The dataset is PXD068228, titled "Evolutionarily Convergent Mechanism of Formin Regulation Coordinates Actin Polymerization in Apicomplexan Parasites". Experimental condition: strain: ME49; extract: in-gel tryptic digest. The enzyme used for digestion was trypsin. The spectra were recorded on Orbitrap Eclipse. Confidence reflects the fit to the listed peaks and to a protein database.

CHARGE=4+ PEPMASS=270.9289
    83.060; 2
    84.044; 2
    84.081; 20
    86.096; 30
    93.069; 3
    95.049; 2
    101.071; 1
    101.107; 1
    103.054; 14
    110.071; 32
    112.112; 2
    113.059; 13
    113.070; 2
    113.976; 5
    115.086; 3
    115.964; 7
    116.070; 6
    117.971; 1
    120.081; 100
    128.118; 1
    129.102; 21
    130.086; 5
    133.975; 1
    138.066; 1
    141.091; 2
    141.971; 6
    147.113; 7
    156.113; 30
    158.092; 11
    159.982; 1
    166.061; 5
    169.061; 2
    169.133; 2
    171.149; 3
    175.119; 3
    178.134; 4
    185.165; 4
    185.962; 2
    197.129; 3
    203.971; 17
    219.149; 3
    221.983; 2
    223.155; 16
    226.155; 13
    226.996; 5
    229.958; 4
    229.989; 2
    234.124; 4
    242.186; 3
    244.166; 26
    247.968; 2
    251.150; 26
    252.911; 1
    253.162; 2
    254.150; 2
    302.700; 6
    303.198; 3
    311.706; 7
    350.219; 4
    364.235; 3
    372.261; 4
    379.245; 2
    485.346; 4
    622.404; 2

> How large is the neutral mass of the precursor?
1079.686 Da, found by subtracting 1.00728 from the m/z and multiplying the difference by 4.

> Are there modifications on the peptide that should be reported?
No.

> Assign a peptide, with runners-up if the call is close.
{"FVVLHLKPK": "confident, 99%"}

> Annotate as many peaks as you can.
| m/z | ion |
|---|---|
| 84.081 | imm. K-NH3 |
| 86.096 | imm. L/I |
| 101.107 | imm. K |
| 110.071 | imm. H |
| 120.081 | imm. F |
| 129.102 | y1-H2O |
| 130.086 | y1-NH3 |
| 147.113 | y1 |
| 219.149 | a2 |
| 223.155 | int(LH-CO) |
| 226.155 | y2-H2O |
| 242.186 | int(LK) |
| 244.166 | y2 |
| 251.150 | int(LH) |
| 311.706 | y5^2 |
| 350.219 | int(VLH) |
| 364.235 | int(LHL) |
| 372.261 | y3 |
| 379.245 | int(HLK) |
| 485.346 | y4 |
| 622.404 | y5 |

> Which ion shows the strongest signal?
The ion at m/z 120.081 is imm. F, corresponding to the immonium ion of phenylalanine.

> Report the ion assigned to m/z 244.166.
The peak at m/z 244.166 comes from y2, that is, the last 2 residues (PK), charge 1+.